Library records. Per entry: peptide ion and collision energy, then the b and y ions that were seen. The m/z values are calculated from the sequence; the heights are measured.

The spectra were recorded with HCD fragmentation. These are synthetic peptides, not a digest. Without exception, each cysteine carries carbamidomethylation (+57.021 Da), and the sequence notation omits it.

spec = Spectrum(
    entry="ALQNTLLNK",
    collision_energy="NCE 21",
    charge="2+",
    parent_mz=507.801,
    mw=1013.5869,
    masses=np.array([147.113,185.128,261.156,313.187,374.240,415.740,427.230,472.282,487.324,528.278,588.372,641.362,702.414,754.446,830.473,868.489]),
    heights=np.array([90,579,270,250,210,979,60,230,130,70,150,80,679,70,999,30]),
    label=["y1","b2","y2","b3","y3","y7²⁺","b4","y8²⁺","y4","b5","y5","b6","y6","b7","y7","b8"]
)

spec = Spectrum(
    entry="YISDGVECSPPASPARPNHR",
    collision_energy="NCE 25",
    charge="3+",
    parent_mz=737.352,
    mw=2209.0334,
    masses=np.array([175.119,277.155,364.187,424.236,467.752,479.214,536.235,551.797,600.323,635.304,643.839,723.855,764.346,788.376,837.910,866.421,923.934,967.450,1011.409,1023.992]),
    heights=np.array([20,160,30,20,20,20,10,20,200,30,170,250,20,549,90,280,150,999,10,20]),
    label=["y1","b2","b3","y7²⁺","y8²⁺","b4","b5","y10²⁺","y11²⁺","b6","y12²⁺","y13²⁺","b7","y14²⁺","y15²⁺","y16²⁺","y17²⁺","y18²⁺","b9","y19²⁺"]
)

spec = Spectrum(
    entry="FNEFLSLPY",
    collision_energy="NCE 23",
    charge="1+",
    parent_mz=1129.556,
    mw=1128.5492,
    masses=np.array([262.119,279.134,391.161,392.218,479.250,538.230,592.334,651.314,738.346,739.403,851.430,948.483]),
    heights=np.array([20,121,172,61,20,111,30,262,313,20,999,20]),
    label=["b2","y2","b3","y3","y4","b4","y5","b5","b6","y6","b7","b8"]
)

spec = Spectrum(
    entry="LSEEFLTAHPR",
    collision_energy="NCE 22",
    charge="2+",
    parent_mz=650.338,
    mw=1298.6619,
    masses=np.array([175.119,201.123,272.172,330.166,409.231,421.238,459.209,480.268,485.759,550.280,581.315,593.796,606.277,694.399,719.361,820.409,841.468,891.446,970.510,1028.505,1099.553,1186.585]),
    heights=np.array([60,160,979,70,569,50,280,490,140,769,999,669,300,829,200,110,629,140,320,669,180,60]),
    label=["y1","b2","y2","b3","y3","y7²⁺","b4","y4","y8²⁺","y9²⁺","y5","y10²⁺","b5","y6","b6","b7","y7","b8","y8","b9","y9","y10"]
)

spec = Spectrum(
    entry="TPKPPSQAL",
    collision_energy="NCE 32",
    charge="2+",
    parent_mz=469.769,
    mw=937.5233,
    masses=np.array([132.102,199.108,203.139,261.158,327.203,368.703,404.222,419.245,424.255,515.282,608.340,612.335,736.399,740.430,807.436,837.483]),
    heights=np.array([999,150,460,30,160,180,100,140,80,30,180,470,509,210,260,80]),
    label=["y1","b2","y2","b5²⁺","b3","b7²⁺","b8²⁺","y8²⁺","b4","y5","b6","y6","b7","y7","b8","y8"]
)

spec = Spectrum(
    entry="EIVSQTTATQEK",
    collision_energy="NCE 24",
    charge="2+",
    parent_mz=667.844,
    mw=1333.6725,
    masses=np.array([147.113,243.134,276.155,342.202,404.214,429.234,453.730,497.246,505.262,546.780,557.293,576.299,658.341,677.346,778.394,906.453,993.485,1092.553,1188.574]),
    heights=np.array([40,649,60,220,70,60,70,130,150,270,40,150,30,290,569,220,999,599,20]),
    label=["y1","b2","y2","b3","y3","b4","y8²⁺","y9²⁺","y4","y10²⁺","b5","y5","b6","y6","y7","y8","y9","y10","b11"]
)

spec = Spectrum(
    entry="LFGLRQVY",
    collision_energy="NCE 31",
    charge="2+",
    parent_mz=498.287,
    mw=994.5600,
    masses=np.array([182.081,261.160,281.150,318.181,358.216,441.745,565.309,587.366,678.393,715.425,735.415,814.493,882.483]),
    heights=np.array([340,160,20,50,30,40,60,30,40,70,999,90,280]),
    label=["y1","b2","y2","b3","b6²⁺","y7²⁺","y4","b5","y5","b6","y6","b7","y7"]
)

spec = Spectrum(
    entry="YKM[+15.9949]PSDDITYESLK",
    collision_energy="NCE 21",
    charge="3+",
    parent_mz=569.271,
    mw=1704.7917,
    masses=np.array([147.113,260.197,292.166,312.147,320.171,347.229,369.660,370.695,427.173,427.237,439.201,476.271,483.715,534.239,542.264,615.771,623.286,634.306,639.335,680.292,707.824,738.313,740.383,771.871,853.340,966.424,968.494,1067.471,1083.520]),
    heights=np.array([20,10,60,40,60,50,60,290,280,70,40,130,300,210,10,10,20,40,450,10,60,40,999,60,320,100,40,20,20]),
    label=["y1","y2","b2","b5²⁺","y5²⁺","y3","b6²⁺","y6²⁺","b7²⁺","y7²⁺","b3","y4","b8²⁺","b9²⁺","y9²⁺","b10²⁺","b5","y11²⁺","y5","b11²⁺","y12²⁺","b6","y6","y13²⁺","b7","b8","y8","b9","y9"]
)

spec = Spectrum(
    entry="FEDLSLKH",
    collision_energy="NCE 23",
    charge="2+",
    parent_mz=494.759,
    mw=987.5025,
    masses=np.array([156.077,277.118,284.172,356.703,392.145,397.256,421.224,484.288,505.229,592.261,597.372,705.345,712.399,833.440,841.441]),
    heights=np.array([440,559,70,120,300,50,160,280,60,50,190,80,999,60,190]),
    label=["y1","b2","y2","y6²⁺","b3","y3","y7²⁺","y4","b4","b5","y5","b6","y6","b7","y7"]
)

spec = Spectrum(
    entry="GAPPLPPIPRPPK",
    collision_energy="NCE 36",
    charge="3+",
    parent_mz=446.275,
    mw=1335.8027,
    masses=np.array([129.066,147.113,226.119,244.166,297.690,341.218,402.758,436.255,451.285,497.319,594.372,604.879,707.456,804.509,901.562,1014.646,1111.699]),
    heights=np.array([50,20,10,30,60,110,90,10,569,20,999,10,70,320,220,20,20]),
    label=["b2","y1","b3","y2","y5²⁺","y3","y7²⁺","b5","y8²⁺","y4","y5","y11²⁺","y6","y7","y8","y9","y10"]
)

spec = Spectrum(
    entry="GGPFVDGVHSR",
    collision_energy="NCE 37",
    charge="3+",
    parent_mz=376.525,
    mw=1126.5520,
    masses=np.array([115.050,175.119,200.109,212.103,249.643,262.151,278.154,335.667,385.201,399.210,498.278,555.300,670.327,769.395,916.464]),
    heights=np.array([100,380,360,40,40,400,130,100,40,529,60,819,999,200,40]),
    label=["b2","y1","y3²⁺","b3","y4²⁺","y2","y5²⁺","y6²⁺","y7²⁺","y3","y4","y5","y6","y7","y8"]
)

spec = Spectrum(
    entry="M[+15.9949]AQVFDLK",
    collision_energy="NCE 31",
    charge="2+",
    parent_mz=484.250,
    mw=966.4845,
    masses=np.array([147.113,219.080,260.197,347.138,375.224,446.207,522.292,593.275,621.361,708.302,749.419,820.456]),
    heights=np.array([350,200,999,280,200,70,400,10,350,20,230,200]),
    label=["y1","b2","y2","b3","y3","b4","y4","b5","y5","b6","y6","y7"]
)

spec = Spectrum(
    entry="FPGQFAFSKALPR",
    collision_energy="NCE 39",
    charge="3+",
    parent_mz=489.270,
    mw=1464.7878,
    masses=np.array([175.119,245.128,272.172,292.698,302.150,336.214,385.256,409.748,430.208,445.266,456.293,518.801,577.277,582.830,584.388,611.341,648.314,659.867,671.420,818.488,889.525,1036.594,1164.652,1221.674]),
    heights=np.array([190,80,460,80,40,110,280,150,220,140,999,170,20,30,270,190,40,40,509,380,320,240,10,50]),
    label=["y1","b2","y2","y5²⁺","b3","y6²⁺","y3","y7²⁺","b4","y8²⁺","y4","y9²⁺","b5","y10²⁺","y5","y11²⁺","b6","y12²⁺","y6","y7","y8","y9","y10","y11"]
)

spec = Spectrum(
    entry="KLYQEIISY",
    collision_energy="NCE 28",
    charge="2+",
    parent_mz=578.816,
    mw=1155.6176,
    masses=np.array([182.081,242.186,269.113,331.679,382.197,388.221,405.250,444.763,488.279,533.308,662.351,775.435,888.519,975.551]),
    heights=np.array([729,20,999,20,50,30,20,20,80,30,240,569,739,240]),
    label=["y1","b2","y2","b5²⁺","y3","b6²⁺","b3","b7²⁺","b8²⁺","b4","b5","b6","b7","b8"]
)